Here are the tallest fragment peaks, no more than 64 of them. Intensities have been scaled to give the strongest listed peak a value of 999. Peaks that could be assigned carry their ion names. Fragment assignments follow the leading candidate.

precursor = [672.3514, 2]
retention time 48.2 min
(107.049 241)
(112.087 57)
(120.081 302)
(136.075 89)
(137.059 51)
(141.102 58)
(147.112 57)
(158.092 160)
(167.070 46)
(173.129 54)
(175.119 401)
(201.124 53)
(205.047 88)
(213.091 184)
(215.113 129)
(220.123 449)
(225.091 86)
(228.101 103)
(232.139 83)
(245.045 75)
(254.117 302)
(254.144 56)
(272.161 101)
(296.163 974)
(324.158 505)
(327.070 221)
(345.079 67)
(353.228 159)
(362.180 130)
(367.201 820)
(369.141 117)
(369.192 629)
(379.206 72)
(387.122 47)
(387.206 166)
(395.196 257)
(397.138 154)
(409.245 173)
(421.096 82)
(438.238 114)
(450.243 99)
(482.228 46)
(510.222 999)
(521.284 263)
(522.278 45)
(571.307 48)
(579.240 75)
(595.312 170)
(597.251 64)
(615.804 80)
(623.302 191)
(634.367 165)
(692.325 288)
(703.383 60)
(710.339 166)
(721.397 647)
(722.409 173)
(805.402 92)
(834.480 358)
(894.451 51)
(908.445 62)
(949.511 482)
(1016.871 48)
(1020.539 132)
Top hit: none found
Neutral mass: 1342.688 Da

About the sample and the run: Sample species: Saccharomyces cerevisiae. The sample: strain: BY4741; material: anti-HA immunoprecipitate of cell lysate; genotype: rub1 deletion expressing HA-tagged P. falciparum NEDD8; treatment: anti-HA immunoprecipitation; medium: YPD; extract: in-gel tryptic digest. Digest: trypsin. Peptides were fragmented with HCD and the spectra were recorded on Q Exactive HF.